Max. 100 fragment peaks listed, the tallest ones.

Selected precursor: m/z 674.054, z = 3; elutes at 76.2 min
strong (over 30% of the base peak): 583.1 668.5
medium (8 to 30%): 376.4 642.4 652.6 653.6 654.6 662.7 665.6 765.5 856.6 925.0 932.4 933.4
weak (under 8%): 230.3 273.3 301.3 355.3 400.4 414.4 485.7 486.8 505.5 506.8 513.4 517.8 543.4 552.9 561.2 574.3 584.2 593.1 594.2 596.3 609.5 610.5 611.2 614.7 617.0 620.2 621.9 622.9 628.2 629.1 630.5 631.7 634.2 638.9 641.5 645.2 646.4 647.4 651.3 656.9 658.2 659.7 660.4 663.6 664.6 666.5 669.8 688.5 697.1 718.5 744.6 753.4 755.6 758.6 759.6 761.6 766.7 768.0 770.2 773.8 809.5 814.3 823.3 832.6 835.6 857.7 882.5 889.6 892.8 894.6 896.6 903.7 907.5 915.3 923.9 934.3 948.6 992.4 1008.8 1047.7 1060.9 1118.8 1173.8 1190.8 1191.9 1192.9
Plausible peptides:
  [+229.1629]-LRELDRNELFEK[+229.1629] (almost certain, 99%)
Modifications: a TMT 6/10/11-plex tag on the N-terminus and a TMT 6/10/11-plex tag on K12 | Elemental formula: C84[13C]8H152N22[15N]2O26 | Precursor neutral mass: 2019.140 Da
Fragment matches: y1 = 376.4, y7++ = 583.1, y3 = 652.6, precursor-H2O+++ = 668.5, y4 = 765.5, y4 isotope = 766.7, b5 = 856.6, b5 isotope = 857.7, y5 = 894.6

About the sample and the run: Species: Mus musculus. The sample: strain: Diversity Outbred; material: heart; mixed in run: 10 mice of ages 6, 12 and 18 months, both sexes. Proteolysis: trypsin. Data were collected with CID fragmentation on Orbitrap Fusion. Low-resolution MS/MS; allow 0.5 m/z on fragment masses.